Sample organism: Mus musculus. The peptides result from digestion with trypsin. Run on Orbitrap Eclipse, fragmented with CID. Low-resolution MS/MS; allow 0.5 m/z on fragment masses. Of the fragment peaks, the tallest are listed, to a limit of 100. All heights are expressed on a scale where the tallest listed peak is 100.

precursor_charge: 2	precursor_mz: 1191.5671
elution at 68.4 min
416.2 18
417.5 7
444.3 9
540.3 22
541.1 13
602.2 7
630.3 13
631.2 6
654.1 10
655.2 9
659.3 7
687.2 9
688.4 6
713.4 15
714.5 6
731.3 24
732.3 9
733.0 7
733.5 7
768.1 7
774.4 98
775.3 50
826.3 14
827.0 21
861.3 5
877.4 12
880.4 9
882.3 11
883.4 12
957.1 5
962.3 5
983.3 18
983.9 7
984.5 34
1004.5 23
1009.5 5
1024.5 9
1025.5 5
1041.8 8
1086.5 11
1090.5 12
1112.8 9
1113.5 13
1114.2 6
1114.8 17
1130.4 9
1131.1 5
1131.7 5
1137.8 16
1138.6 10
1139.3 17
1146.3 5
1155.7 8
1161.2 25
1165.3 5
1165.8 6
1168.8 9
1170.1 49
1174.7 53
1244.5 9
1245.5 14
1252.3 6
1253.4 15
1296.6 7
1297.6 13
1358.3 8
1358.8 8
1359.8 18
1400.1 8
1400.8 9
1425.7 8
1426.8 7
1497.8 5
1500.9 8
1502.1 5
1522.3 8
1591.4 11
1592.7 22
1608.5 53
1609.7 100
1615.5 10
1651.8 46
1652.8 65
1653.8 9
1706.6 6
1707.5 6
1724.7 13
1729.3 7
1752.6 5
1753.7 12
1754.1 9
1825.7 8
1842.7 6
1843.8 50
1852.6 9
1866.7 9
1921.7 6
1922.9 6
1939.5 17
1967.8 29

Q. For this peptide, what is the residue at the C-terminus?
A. The residue is arginine (R).

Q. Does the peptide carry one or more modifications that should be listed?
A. Yes, this peptide has a TMT 6/10/11-plex tag on the N-terminus.

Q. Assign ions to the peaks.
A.
540.3 y5
654.1 y6
768.1 y7
882.3 y8
983.3 y9
1130.4 y10
1244.5 y11
1358.3 y12
1608.5 y14
444.3 b2
659.3 b4
774.4 b5
861.3 b6
1024.5 b7
1252.3 b9
1842.7 b14
1706.6 y15-NH3
1825.7 b14-NH3
416.2 a2
775.3 b5 13C
1025.5 b7 13C
1707.5 y15-NH3 13C

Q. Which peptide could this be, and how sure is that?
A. (+229.16)-LTSQDSYNNFTNNNPGNPR (confidence 0.99)

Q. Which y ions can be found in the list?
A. y5, y6, y7, y8, y9, y10, y11, y12 and y14.

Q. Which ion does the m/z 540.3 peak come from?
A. You are looking at y5 at m/z 540.3, which corresponds to the last 5 residues (PGNPR), charge 1+.

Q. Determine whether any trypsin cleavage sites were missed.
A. The peptide contains none.